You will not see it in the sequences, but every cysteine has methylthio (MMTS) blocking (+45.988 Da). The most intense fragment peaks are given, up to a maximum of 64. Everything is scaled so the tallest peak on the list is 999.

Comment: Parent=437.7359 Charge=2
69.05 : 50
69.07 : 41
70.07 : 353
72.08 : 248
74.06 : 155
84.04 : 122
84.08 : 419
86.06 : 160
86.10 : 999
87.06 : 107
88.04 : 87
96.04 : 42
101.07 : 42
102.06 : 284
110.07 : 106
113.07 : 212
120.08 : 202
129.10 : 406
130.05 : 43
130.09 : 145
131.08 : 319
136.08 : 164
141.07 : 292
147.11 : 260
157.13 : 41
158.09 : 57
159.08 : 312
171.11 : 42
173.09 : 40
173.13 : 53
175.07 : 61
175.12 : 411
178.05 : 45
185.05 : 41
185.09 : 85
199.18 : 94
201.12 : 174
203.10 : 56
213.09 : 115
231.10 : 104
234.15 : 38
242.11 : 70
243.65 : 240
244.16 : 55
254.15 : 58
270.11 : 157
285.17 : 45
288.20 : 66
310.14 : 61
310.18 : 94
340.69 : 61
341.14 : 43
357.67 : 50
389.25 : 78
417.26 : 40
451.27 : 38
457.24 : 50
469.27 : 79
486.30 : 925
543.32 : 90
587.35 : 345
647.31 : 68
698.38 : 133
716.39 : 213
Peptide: GTETPTLR (confident, 99%)
Mods: none | Formula: C36H63N11O14 | Share of listed intensity explained: 58% | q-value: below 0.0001 | Species: Saccharomyces cerevisiae | Order taken from the database: G1-T2
What each peak is: 70.07 imm. P, 74.06 imm. T, 84.04 imm. E-H2O, 86.10 imm. L/I, 102.06 imm. E, 131.08 a2, 141.07 b2-H2O, 158.09 y1-NH3, 159.08 b2, 175.12 y1, 203.10 int. TE-CO, 213.09 int. TE-H2O, 231.10 int. TE, 243.65 y4++, 270.11 b3-H2O, 285.17 y5-H2O++, 288.20 y2, 389.25 y3, 469.27 y4-NH3, 486.30 y4, 587.35 y5, 698.38 y6-H2O, 716.39 y6

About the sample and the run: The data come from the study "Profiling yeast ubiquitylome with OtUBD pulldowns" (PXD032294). Sample source (organism): Saccharomyces cerevisiae. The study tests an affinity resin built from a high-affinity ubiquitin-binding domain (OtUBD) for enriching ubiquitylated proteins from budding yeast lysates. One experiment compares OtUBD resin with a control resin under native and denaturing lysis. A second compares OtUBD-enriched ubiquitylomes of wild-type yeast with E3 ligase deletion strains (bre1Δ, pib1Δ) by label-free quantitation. Conditions of this sample: material: whole cell lysate, affinity pulldown eluate; medium: YPD; time: mid-exponential phase. Enzymatic digestion was performed using trypsin. These spectra were measured on Q Exactive.